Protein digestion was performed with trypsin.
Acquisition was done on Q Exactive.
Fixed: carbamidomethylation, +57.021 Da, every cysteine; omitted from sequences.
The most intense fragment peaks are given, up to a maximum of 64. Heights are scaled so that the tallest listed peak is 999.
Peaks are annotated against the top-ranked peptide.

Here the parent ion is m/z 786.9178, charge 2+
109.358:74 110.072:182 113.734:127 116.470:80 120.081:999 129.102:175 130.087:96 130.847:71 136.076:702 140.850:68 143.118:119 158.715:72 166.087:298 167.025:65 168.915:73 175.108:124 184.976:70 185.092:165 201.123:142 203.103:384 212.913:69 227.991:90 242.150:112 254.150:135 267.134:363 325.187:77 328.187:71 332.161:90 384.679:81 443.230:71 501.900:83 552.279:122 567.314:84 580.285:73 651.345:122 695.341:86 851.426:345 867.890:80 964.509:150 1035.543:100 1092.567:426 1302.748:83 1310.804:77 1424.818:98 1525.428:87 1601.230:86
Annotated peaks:
110.072: imm H
120.081: imm F
166.087: y1
175.108: internal TT-28
185.092: internal TT-18
201.123: b2
203.103: internal TT
242.150: internal IAG
267.134: y2
552.279: b5
651.345: b6
851.426: b8
964.509: b9
1035.543: b10
1092.567: b11
Candidate sequences: {"SIVHDVAEIAGLTTF": "near certain"}
Molecular formula: C71H113N17O23; Monoisotopic mass: 1571.8195 Da; Precursor mass error: +1.0 ppm; Explained intensity: 55%; Neutral mass: 1571.821 Da